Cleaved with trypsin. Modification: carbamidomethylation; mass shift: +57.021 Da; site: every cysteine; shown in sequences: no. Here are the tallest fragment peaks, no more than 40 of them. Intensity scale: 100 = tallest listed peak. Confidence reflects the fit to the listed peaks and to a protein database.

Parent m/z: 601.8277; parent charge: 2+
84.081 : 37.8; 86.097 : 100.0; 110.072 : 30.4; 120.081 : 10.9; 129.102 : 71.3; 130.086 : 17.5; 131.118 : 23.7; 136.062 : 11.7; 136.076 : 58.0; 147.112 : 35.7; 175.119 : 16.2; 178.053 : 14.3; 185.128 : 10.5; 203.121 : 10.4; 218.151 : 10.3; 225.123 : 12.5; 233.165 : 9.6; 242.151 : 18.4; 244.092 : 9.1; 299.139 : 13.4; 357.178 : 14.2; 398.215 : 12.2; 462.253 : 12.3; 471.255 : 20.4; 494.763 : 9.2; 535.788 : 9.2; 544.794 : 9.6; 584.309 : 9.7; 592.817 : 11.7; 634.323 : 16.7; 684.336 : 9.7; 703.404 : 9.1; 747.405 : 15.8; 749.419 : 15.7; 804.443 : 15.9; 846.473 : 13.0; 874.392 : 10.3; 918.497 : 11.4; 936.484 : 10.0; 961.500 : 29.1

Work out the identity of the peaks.
y1 +K 147.112
y5 634.323
y6 +I 747.405
y7 +V 846.473
y8 +D 961.500
b2 +LQ 242.151
b3 +D 357.178
y1-H2O 129.102
y1-NH3 130.086
b2-NH3 225.123
prec-H2O^2+ 592.817
imm K-NH3 84.081
imm L/I 86.097

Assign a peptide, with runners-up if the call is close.
LQDVIVQEMK [99%]

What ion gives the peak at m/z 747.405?
The ion y6 gives the peak at m/z 747.405; it corresponds to the last 6 residues (IVQEMK), charge 1+.

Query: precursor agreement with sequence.
By calculation the m/z is 601.8261, which means an error of +2.6 ppm.

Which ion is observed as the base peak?
What appears at m/z 86.097 is imm L/I, namely the immonium ion of leucine or isoleucine.

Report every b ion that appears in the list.
b2 and b3.